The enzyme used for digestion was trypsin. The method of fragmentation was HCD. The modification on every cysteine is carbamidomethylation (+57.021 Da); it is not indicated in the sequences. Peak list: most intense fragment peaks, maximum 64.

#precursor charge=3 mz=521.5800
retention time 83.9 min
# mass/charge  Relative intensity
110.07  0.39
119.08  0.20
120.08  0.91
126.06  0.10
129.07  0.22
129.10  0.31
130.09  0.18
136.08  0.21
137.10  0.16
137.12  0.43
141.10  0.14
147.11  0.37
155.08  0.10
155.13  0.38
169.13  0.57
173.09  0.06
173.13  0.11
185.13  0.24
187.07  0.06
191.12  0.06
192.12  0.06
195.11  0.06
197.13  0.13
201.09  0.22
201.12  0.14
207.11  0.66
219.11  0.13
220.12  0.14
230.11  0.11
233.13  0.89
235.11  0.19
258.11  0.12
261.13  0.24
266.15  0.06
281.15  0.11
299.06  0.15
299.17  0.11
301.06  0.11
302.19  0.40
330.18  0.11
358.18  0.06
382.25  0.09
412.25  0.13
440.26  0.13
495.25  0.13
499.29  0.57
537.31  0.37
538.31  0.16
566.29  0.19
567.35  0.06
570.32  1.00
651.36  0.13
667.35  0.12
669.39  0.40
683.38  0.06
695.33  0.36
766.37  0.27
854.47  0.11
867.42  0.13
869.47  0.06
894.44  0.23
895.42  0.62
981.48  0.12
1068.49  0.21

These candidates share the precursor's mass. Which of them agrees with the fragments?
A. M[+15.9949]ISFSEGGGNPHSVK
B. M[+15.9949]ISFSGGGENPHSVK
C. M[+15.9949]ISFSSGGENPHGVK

C
Count the b and y ions that match: 4 for A, 5 for B and 8 for C.

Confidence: 99%
What each peak is: 110.07 is immonium H; 120.08 is immonium F; 129.10 is y1-H2O; 130.09 is y1-NH3; 147.11 is y1; 197.13 is b2-CH4SO; 233.13 is a2; 261.13 is b2; 440.26 is y4; 537.31 is y5; 651.36 is y6; 894.44 is y9; 981.48 is y10; 1068.49 is y11